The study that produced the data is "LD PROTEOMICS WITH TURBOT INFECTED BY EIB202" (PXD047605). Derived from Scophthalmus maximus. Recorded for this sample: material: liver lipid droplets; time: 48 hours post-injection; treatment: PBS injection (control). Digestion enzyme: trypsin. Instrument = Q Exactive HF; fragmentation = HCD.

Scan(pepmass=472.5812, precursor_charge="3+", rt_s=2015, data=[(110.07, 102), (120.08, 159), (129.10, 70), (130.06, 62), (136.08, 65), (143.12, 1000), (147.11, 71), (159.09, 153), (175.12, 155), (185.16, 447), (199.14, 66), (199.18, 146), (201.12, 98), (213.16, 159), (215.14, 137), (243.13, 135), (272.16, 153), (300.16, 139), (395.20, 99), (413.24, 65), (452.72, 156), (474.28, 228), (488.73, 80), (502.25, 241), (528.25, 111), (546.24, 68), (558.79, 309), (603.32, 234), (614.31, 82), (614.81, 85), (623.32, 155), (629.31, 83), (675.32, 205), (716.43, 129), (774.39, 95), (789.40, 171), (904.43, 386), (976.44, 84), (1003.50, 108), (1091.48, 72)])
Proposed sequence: [+57.0215]-IELVDWEGNKR
Certainty: probable, 85%
Not ruled out: none
Modified residues: carbamidomethylation on the N-terminus | Precursor error: +0.9 ppm | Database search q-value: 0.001 | Order not shown by the fragments: G8-K10
Annotated peaks:
* 143.12 = a1+
* 159.09 = W immonium
* 175.12 = y1+
* 185.16 = LV-CO internal
* 213.16 = LV internal
* 215.14 = EL-CO internal
* 243.13 = EL internal
* 272.16 = a2+
* 300.16 = b2+
* 395.20 = y6++
* 413.24 = b3+
* 452.72 = y7++
* 474.28 = y4+
* 502.25 = y8++
* 558.79 = y9++
* 603.32 = y5+
* 614.31 = y10-H2O++
* 614.81 = y10-H2O++ iso1
* 623.32 = y10++
* 789.40 = y6+
* 904.43 = y7+
* 1003.50 = y8+